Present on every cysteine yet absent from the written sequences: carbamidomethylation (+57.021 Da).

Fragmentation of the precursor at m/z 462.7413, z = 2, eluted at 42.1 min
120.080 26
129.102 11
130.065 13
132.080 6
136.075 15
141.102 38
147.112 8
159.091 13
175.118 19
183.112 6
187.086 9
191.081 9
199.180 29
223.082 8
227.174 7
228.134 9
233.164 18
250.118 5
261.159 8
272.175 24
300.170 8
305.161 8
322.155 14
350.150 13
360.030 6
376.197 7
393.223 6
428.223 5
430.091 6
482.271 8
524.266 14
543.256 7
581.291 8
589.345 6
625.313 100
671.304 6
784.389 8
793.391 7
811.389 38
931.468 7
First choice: IWTMAFR
Conf.: 99%
Precursor error: -0.8 ppm
Backbone bonds with an ion: 5 of 6
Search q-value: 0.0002
Ion assignments: 625.313 y5, 811.389 y6, 120.080 Imm-F, 272.175 a2, 175.118 y1, 524.266 y4, 350.150 int(MAF), 159.091 Imm-W, 305.161 y2-NH3, 300.170 b2, 376.197 y3-NH3, 393.223 y3

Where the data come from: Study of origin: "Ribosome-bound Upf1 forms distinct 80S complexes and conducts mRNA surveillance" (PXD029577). Sample from Saccharomyces cerevisiae. Conditions of this sample: method: Orbitrap Fusion Lumos, C-terminal FLAG tag dataset. The proteins underwent trypsin digestion.